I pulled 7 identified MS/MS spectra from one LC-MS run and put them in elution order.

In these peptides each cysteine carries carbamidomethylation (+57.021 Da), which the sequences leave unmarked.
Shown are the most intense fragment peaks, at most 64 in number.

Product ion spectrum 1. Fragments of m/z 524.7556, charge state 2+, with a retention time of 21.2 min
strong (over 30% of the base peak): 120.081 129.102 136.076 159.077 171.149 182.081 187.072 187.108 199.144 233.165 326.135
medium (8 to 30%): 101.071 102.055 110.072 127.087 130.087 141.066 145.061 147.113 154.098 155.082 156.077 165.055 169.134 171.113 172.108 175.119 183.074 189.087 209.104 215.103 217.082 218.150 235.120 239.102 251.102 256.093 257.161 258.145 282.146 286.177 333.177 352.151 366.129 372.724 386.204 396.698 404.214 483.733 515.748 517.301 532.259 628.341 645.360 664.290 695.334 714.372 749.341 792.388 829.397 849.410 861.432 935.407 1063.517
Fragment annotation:
  120.081 immonium F
  129.102 y1-H2O
  147.113 y1
  404.214 y3
  101.071 a1
  130.087 y1-NH3
  695.334 y6
  849.410 y8
  258.145 y2-NH3
  172.108 a2
  396.698 y7²⁺
  515.748 parent-H2O²⁺
  102.055 immonium E
  792.388 y7
  183.074 b2-NH3
  386.204 y3-H2O
  257.161 y2-H2O
Interpretation: QAGPGSFEQK
Est. probability: 99%

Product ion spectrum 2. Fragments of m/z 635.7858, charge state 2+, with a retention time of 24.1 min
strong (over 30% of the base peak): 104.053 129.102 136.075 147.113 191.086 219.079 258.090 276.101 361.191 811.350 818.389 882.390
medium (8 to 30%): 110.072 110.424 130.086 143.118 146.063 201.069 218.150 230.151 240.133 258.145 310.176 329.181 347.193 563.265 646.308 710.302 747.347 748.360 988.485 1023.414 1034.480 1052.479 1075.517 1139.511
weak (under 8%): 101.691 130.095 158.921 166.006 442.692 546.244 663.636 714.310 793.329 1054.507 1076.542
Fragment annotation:
  882.390 y8
  818.389 y8-CH4SO
  258.090 b3-H2O
  104.053 immonium M
  147.113 y1
  191.086 a2
  276.101 b3
  811.350 y7
  129.102 y1-H2O
  219.079 b2
  747.347 y7-CH4SO
  1139.511 y11
  130.086 y1-NH3
  218.150 y2
  329.181 y3-H2O
  563.265 y5
  201.069 b2-H2O
  1034.480 y10-H2O
  240.133 int SGI-H2O
  710.302 y6
  646.308 y6-CH4SO
  258.145 int SGI
  347.193 y3
  546.244 y5-NH3
Interpretation: MSGIATM(ox)TDEAK
Est. probability: 99%

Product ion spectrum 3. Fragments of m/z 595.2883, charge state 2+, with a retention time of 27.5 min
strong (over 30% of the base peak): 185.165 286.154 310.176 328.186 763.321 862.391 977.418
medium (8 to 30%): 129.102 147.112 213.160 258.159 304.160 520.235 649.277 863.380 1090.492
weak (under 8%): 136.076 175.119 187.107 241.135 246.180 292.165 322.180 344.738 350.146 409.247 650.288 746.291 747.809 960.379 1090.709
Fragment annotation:
  977.418 y8
  310.176 b3-H2O
  185.165 a2
  763.321 y6
  328.186 b3
  286.154 y2-H2O
  862.391 y7
  1090.492 y9
  213.160 b2
  520.235 y4
  304.160 y2
  649.277 y5
  960.379 y8-NH3
  175.119 y1
  409.247 b4-H2O
  746.291 y6-NH3
Interpretation: VLDVNESEER
Est. probability: 99%

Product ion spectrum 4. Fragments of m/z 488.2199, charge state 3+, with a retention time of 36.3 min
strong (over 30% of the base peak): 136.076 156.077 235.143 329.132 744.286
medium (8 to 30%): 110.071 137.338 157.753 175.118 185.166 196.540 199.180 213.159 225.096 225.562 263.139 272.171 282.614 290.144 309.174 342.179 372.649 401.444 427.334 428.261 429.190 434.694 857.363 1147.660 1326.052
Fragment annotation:
  136.076 immonium Y
  744.286 y6
  329.132 y5²⁺
  235.143 int VY-CO
  175.118 y1
  429.190 y7²⁺
  372.649 y6²⁺
  290.144 y2
  263.139 int VY
  857.363 y7
  185.166 int VL-CO
  225.096 int SH
  110.071 immonium H
  213.159 int VL
Interpretation: EDVYVLSHDDDR
Est. probability: 90%

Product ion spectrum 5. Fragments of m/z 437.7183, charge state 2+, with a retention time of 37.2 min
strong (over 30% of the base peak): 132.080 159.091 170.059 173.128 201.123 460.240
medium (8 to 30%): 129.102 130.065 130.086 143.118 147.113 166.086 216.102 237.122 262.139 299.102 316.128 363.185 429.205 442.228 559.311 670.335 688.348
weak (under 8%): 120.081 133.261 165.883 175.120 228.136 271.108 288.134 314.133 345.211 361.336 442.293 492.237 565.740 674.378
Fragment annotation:
  460.240 y4
  159.091 immonium W
  262.139 y2
  129.102 y1-H2O
  688.348 y6
  147.113 y1
  316.128 b2
  130.086 y1-NH3
  363.185 y3
  559.311 y5
  670.335 y6-H2O
  442.228 y4-H2O
  429.205 parent-NH3²⁺
  288.134 a2
  314.133 int PTD
Interpretation: WEVPTDK
Est. probability: 99%

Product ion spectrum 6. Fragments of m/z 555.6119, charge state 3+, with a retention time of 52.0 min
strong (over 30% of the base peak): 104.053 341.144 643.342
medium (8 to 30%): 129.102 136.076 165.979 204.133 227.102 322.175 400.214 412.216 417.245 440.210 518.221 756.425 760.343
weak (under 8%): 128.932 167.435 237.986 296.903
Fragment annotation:
  643.342 y6
  341.144 int PEN
  104.053 immonium M
  136.076 immonium Y
  417.245 y4
  129.102 y1-H2O
  204.133 y2
  322.175 y6²⁺
  760.343 b6-H2O
  756.425 y7
  400.214 y4-NH3
  227.102 int PE
  518.221 b4-H2O
Interpretation: EKYDELMLPENVGK
Est. probability: 90%

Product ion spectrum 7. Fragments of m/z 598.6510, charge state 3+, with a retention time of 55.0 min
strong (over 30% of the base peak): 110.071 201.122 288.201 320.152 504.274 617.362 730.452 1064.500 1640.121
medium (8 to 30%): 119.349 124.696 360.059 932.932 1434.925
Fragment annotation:
  504.274 y4
  288.201 y2
  1064.500 b10
  617.362 y5
  730.452 y6
  201.122 a2
  110.071 immonium H
Interpretation: LDDIGHNGLELISEIR
Est. probability: 90%

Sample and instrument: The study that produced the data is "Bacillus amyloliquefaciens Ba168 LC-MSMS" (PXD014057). The sample was obtained from Bacillus amyloliquefaciens. Recorded for this sample: strain: Ba168 (CGMCC 6462); material: culture supernatant proteins; medium: inorganic nitrogen medium (glucose, ammonium sulfate); time: 72 h; extract: ammonium sulfate precipitate, tryptic digest. The digesting enzyme was trypsin. The spectra were recorded on Q Exactive.